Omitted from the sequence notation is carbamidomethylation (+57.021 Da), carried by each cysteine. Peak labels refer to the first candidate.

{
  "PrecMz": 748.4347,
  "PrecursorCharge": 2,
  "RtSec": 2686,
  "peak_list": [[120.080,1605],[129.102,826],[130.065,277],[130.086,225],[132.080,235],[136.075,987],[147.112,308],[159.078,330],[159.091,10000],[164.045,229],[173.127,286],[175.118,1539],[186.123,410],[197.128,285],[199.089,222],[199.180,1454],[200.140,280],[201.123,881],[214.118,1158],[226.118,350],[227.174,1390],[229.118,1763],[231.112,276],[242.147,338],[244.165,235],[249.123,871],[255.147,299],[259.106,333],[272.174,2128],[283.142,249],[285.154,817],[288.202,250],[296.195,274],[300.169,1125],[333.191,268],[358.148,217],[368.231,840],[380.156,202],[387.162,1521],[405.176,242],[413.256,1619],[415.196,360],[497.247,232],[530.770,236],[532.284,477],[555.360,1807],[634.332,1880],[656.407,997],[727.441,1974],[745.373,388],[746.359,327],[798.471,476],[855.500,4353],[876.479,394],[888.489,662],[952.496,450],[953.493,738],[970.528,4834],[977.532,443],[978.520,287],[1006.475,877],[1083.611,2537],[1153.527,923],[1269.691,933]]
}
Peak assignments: 175.118 = y1 | 288.202 = y2 | 555.360 = y5 | 656.407 = y6 | 727.441 = y7 | 798.471 = y8 | 855.500 = y9 | 970.528 = y10 | 1083.611 = y11 | 1269.691 = y12 | 227.174 = b2 | 413.256 = b3 | 953.493 = y10-NH3 | 199.180 = a2 | 197.128 = int PV | 201.123 = int LD-CO | 229.118 = int LD | 272.174 = int LW-CO | 300.169 = int LW | 415.196 = int WLD | 159.091 = Imm-W
Peptide matches:
1. LLWLDGAATPVALR [firm]
PTMs: none
Calculated monoisotopic mass: 1494.8558 Da
Precursor error: -0.7 ppm
Intensity explained: 65%
Backbone bonds with an ion: 10 of 13
Protein match: Protein crumbs homolog 2 (CRB2, Q5IJ48)
Location: 974-987
Species: Homo sapiens
Order not fixed by the main ion series: P10-A12

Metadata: Species sampled: Homo sapiens. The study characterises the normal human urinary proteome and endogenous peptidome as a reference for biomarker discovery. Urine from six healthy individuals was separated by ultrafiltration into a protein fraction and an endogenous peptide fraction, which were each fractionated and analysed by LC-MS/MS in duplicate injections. Conditions of this sample: material: urine; clinical group: healthy; extract: protein fraction (ultrafiltration retentate, digested); fraction: fraction 3-5; method: LC-MS/MS, Q Exactive. Fragmentation: HCD.